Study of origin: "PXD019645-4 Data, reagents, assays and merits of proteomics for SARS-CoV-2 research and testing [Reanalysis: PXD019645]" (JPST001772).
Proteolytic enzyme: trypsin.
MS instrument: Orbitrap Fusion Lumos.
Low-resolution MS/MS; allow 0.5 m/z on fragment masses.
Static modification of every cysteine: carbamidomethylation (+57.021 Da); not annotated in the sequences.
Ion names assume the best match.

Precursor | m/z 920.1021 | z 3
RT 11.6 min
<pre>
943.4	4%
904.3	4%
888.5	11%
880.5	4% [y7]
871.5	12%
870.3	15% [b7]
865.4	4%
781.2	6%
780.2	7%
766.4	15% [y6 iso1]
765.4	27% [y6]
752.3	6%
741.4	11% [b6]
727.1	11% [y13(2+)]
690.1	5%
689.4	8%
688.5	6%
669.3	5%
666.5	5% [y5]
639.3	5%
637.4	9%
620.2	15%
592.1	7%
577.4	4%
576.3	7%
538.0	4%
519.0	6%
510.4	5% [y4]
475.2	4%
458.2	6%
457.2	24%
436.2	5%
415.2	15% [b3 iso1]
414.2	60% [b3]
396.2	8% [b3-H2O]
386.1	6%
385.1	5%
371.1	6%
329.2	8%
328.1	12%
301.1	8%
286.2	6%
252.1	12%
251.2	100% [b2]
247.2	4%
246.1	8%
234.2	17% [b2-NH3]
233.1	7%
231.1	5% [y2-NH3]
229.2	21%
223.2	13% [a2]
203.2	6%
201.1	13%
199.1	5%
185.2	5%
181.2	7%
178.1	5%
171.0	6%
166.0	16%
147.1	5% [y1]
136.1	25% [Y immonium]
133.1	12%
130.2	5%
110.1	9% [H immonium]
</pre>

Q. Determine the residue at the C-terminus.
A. K = lysine.

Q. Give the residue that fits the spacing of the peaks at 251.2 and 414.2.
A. The gap is 163.0, which matches tyrosine (Y), residue mass 163.1.

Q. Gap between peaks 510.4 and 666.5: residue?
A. For a gap of 156.1, the match is arginine (R), with residue mass 156.1.

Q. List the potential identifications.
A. LHYPMVEYCIPTTSGEDVRDFTK
P(correct): 0.99